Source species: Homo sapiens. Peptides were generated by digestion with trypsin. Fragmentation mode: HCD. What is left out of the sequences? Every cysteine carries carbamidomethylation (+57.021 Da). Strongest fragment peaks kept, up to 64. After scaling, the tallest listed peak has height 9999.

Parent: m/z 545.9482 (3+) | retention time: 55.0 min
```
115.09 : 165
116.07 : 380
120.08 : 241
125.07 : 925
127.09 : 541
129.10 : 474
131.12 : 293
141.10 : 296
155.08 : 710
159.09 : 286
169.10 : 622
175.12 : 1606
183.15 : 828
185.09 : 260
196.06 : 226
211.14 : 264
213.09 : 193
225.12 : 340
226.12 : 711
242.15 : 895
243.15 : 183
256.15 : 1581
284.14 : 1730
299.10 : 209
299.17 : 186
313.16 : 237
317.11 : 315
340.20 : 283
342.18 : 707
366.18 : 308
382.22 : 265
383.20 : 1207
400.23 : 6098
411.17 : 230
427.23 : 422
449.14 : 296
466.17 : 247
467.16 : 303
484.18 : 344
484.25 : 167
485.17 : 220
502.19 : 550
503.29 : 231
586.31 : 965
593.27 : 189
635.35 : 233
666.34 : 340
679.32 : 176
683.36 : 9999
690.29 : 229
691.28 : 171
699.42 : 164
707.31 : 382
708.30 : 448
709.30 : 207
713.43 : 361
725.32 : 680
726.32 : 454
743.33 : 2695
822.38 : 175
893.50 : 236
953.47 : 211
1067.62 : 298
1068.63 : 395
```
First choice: LQGQGGSDPLPWPQR 0.99
Monoisotopic mass: 1634.8165 Da | Precursor mass error: +3.8 ppm | Matched intensity: 73% | From protein: Interleukin-1 receptor-associated kinase-like 2 (IRAK2, O43187) | Residues: 298-312 | Species: Homo sapiens | Neutral mass: 1634.823 Da | Order not fixed by the main ion series: L1-Q2, G6-D8, P9-L10, P13-Q14
Interpreted peaks:
* 175.12 = y(1)
* 400.23 = y(3)
* 586.31 = y(4)
* 683.36 = y(5)
* 342.18 = y(5)^2
* 893.50 = y(7)
* 242.15 = b(2)
* 299.17 = b(3)
* 427.23 = b(4)
* 484.25 = b(5)
* 743.33 = b(8)
* 953.47 = b(10)
* 382.22 = y(3)-H2O
* 383.20 = y(3)-NH3
* 666.34 = y(5)-NH3
* 225.12 = b(2)-NH3
* 725.32 = b(8)-H2O
* 822.38 = b(9)-H2O
* 183.15 = internal PL-CO
* 185.09 = internal DP-CO
* 211.14 = internal PL
* 213.09 = internal DP
* 226.12 = internal PQ
* 256.15 = internal PW-CO
* 284.14 = internal PW
* 317.11 = internal GGSD
* 159.09 = W immonium